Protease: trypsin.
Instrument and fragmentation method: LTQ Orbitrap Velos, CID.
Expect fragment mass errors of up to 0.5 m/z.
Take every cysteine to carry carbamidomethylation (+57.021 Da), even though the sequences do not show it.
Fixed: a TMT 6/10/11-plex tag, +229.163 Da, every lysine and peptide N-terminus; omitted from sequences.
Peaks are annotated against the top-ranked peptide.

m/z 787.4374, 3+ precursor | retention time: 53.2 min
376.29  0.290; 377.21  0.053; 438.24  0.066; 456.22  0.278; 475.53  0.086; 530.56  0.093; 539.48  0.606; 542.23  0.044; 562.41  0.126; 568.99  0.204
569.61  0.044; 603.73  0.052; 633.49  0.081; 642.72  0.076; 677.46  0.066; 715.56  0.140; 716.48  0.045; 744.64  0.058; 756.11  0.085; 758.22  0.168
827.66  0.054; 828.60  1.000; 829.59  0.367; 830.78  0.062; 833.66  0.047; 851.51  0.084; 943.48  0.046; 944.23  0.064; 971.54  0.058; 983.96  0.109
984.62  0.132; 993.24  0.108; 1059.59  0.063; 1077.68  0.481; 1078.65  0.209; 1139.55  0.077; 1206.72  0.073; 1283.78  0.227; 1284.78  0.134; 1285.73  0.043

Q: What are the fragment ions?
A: 376.29 (y1 +K), 475.53 (y2 +V), 562.41 (y3 +S), 677.46 (y4 +D), 851.51 (y6 +SS), 1077.68 (y8 +PE), 539.48 (y8 2+), 1206.72 (y9 +E), 603.73 (y9 2+), 715.56 (b5), 828.60 (b6 +L), 1283.78 (b11), 642.72 (b11 2+), 943.48 (b17 2+), 993.24 (b18 2+ +V), 1059.59 (y8-H2O), 568.99 (b10-H2O 2+), 633.49 (b11-H2O 2+), 377.21 (y1 13C), 716.48 (b5 13C), 829.59 (b6 13C), 1078.65 (y8 13C), 1284.78 (b11 13C)

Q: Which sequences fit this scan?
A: AVTTLLPGTAEPESSDSVK (prob. 99%)

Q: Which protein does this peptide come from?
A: SET domain-containing protein (PECAL_2P09570, A0A8J2S8Z3), residues 16 to 34.